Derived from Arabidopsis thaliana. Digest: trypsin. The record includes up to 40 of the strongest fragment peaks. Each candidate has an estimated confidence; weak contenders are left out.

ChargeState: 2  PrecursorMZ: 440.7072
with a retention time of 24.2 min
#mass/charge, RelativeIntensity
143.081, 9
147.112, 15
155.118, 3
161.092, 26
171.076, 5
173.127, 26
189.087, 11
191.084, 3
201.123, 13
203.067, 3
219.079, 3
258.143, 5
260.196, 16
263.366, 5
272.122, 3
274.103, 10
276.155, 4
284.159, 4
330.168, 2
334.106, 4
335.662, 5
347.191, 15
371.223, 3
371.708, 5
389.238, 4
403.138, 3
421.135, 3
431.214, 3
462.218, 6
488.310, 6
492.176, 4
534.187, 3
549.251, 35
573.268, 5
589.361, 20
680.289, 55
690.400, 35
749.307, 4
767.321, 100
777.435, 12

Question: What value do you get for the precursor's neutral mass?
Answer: (m/z − 1.00728) × 2 = 879.400 Da.

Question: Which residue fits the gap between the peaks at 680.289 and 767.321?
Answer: That is a gap of 87.032, so it matches serine (S) (residue mass 87.032).

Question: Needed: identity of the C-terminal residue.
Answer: Lysine, symbol K.

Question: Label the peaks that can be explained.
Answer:
- y7, 767.321
- y6, 680.289
- y5, 549.251
- a2, 173.127
- y1, 147.112
- y3, 347.191
- b2, 201.123
- int(SDA), 274.103
- y4, 462.218
- y2-H2O, 258.143
- y7-H2O, 749.307
- y2, 276.155
- int(MSD), 334.106
- int(SM-CO), 191.084
- int(SMSD), 421.135
- int(SM), 219.079
- int(SD), 203.067
- y3-NH3, 330.168

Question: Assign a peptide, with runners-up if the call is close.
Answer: LSMSDAEK, 99%

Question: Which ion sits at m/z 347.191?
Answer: It is y3 at m/z 347.191: the last 3 residues (AEK), charge 1+.

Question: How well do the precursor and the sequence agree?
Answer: Expected m/z 440.7077; deviation -1.1 ppm.

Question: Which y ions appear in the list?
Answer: y1, y2, y3, y4, y5, y6 and y7.